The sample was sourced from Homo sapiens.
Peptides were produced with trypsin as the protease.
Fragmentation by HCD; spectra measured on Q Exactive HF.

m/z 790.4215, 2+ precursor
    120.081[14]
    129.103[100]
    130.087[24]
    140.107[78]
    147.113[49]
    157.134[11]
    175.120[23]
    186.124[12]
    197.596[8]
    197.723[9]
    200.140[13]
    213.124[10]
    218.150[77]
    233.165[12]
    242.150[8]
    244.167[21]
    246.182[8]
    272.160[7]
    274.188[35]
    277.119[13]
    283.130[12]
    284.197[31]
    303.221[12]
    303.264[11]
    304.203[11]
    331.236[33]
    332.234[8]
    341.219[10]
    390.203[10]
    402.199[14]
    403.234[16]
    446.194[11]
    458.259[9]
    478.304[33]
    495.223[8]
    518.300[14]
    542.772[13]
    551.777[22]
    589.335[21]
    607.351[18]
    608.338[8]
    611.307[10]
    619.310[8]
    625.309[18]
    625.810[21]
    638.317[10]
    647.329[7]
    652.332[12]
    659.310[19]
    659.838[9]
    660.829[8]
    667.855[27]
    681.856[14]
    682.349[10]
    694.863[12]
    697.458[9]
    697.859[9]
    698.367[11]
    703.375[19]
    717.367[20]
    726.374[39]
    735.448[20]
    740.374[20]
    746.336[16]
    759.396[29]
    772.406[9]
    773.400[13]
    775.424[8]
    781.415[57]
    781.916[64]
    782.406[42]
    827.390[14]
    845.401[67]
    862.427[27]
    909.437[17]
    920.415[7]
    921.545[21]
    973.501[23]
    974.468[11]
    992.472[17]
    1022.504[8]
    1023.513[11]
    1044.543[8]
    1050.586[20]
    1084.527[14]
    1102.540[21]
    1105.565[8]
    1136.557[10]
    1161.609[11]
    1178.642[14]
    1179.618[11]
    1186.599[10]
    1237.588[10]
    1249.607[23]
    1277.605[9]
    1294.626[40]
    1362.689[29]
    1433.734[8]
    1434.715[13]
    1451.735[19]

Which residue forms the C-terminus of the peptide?
It is lysine (K).

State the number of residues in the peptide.
14 residues.

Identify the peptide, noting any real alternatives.
KGSEQESVKEFLAK - 0.99

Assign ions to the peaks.
147.11 (y1+), 218.15 (y2+), 331.24 (y3+), 478.30 (y4+), 607.35 (y5+), 735.45 (y6+), 921.55 (y8+), 1050.59 (y9+), 1178.64 (y10+), 697.86 (y12++), 1451.74 (y13+), 726.37 (y13++), 186.12 (b2+), 402.20 (b4+), 659.31 (b6+), 746.34 (b7+), 845.40 (b8+), 973.50 (b9+), 1102.54 (b10+), 551.78 (b10++), 1249.61 (b11+), 625.31 (b11++), 1362.69 (b12+), 681.86 (b12++), 1433.73 (b13+), 717.37 (b13++), 129.10 (y1-H2O+), 130.09 (y1-NH3+), 200.14 (y2-H2O+), 589.34 (y5-H2O+), 1161.61 (y10-NH3+), 1434.72 (y13-NH3+), 827.39 (b8-H2O+), 1084.53 (b10-H2O+), 542.77 (b10-H2O++), 781.42 (precursor-H2O++), 781.92 (precursor-NH3++), 277.12 (EF internal), 390.20 (EFL internal), 518.30 (KEFL internal), 120.08 (immonium F), 625.81 (b11++ M+1), 698.37 (y12++ M+1)

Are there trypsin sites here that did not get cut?
Uncut after K1 and K9; total 2.

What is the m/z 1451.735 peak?
The ion at m/z 1451.735 is y13+, corresponding to the last 13 residues (GSEQESVKEFLAK), charge 1+.

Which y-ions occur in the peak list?
y1, y2, y3, y4, y5, y6, y8, y9, y10, y12 and y13.